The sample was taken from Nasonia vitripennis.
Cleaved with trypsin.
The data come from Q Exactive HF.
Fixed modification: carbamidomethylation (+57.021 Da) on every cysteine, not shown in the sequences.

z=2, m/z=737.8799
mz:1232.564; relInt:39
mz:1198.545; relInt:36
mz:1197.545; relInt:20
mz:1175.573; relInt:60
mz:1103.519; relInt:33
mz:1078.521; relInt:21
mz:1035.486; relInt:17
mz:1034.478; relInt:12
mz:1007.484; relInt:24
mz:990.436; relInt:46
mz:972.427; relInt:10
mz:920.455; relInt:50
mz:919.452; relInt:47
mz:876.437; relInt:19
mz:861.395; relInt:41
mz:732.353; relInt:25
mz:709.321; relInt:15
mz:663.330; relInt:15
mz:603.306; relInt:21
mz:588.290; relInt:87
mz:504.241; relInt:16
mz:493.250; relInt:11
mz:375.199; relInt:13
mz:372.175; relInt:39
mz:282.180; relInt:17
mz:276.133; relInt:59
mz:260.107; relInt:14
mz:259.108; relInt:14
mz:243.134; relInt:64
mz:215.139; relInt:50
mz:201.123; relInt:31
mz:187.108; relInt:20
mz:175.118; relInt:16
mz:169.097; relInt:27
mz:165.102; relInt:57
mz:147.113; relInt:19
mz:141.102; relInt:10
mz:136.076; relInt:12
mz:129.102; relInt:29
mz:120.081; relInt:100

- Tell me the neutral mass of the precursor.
  First m/z − 1.00728, then × 2: 1473.745 Da.

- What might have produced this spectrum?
  LSVPAMNVNDSVTK (confidence 0.99)

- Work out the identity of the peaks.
  y1 +K 147.113, y6 663.330, y8 +NV 876.437, y9 +M 1007.484, y9²⁺ 504.241, y10 +A 1078.521, y11 +P 1175.573, y11²⁺ 588.290, b2 +LS 201.123, y1-H2O 129.102, b3-H2O 282.180
Probably co-isolated: IEELEEEVEAER, 2+, precursor 737.85. Ions: y1 175.118, b2 243.134, b3 372.175, y3 375.199, y5 603.306, y6 732.353, y7 861.395, y8 990.436, y9 1103.519, y10 1232.564